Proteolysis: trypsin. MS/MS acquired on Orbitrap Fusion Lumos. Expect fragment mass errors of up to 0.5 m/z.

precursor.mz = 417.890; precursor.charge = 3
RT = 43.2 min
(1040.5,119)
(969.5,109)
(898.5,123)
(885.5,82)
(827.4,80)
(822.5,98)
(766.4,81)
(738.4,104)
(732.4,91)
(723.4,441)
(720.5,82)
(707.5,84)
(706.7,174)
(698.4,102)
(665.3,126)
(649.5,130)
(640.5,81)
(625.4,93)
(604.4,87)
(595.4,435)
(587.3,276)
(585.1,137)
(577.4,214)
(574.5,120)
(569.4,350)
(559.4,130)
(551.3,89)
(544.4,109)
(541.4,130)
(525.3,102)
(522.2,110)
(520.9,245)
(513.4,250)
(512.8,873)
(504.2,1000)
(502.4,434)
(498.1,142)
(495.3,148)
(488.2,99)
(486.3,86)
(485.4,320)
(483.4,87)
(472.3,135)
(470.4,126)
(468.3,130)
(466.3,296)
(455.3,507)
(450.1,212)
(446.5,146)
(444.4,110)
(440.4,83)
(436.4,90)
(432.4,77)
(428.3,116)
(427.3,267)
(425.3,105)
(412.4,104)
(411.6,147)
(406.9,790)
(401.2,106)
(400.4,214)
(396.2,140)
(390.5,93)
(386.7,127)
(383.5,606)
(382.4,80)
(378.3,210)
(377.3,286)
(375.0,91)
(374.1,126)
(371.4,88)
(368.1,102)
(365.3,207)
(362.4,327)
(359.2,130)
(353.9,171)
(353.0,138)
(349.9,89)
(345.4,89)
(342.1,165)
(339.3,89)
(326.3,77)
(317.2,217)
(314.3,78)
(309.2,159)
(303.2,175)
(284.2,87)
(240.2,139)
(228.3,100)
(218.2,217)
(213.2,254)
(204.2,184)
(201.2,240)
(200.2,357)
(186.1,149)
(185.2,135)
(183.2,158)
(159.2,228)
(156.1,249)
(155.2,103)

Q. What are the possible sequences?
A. NLDSVKETFAK
ID confidence: very high

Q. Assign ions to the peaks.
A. 512.8 = y(9)(2+), 455.3 = y(8)(2+), 723.4 = y(6), 595.4 = y(5), 200.2 = a(2) or y(2)-H2O, 569.4 = y(10)(2+), 362.4 = y(6)(2+), 466.3 = y(4), 218.2 = y(2), 365.3 = y(3), 444.4 = b(8)(2+), 228.3 = b(2), 822.5 = y(7), 326.3 = b(3)-NH3

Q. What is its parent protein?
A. Hemoglobin subunit beta-1-like (LOC110078124, A0A6J0TGC1), residues 78 to 88.

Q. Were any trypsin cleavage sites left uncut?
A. No cut occurred after K6, so the count is 1.

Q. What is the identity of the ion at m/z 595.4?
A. Peak m/z 595.4 -> y(5): the last 5 residues (ETFAK), charge 1+.